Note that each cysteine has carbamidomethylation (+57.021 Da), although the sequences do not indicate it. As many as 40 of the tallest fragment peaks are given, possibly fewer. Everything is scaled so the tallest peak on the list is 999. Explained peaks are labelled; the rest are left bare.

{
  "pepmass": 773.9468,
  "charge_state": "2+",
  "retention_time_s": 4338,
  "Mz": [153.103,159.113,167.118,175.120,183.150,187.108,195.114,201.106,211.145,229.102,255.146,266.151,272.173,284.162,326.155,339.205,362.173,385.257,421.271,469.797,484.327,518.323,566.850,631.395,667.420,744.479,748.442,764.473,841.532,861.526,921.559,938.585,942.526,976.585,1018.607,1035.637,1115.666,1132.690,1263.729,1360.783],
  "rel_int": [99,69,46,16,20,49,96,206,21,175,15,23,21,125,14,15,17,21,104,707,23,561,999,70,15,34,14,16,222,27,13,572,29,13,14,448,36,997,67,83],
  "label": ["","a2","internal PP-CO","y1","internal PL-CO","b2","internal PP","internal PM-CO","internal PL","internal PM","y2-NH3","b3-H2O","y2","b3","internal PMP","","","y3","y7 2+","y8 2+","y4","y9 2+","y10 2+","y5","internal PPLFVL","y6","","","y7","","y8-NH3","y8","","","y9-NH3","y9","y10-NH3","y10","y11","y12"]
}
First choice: SVPMPPPPLFVLPR
Probability: 99%
Elemental formula: C75H119N17O16S
Theoretical neutral mass: 1545.8741 Da
Share of listed intensity explained: 96%
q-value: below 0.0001
Stretches of unproven order: S1-V2

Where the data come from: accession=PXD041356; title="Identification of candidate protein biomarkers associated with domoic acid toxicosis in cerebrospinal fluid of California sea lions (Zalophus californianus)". The sample was taken from Zalophus californianus. Recorded for this sample: material: cerebrospinal fluid; setting: stranded animals in rehabilitation, collected post-mortem. The digestion used trypsin. The measurements were made on Orbitrap Fusion Lumos.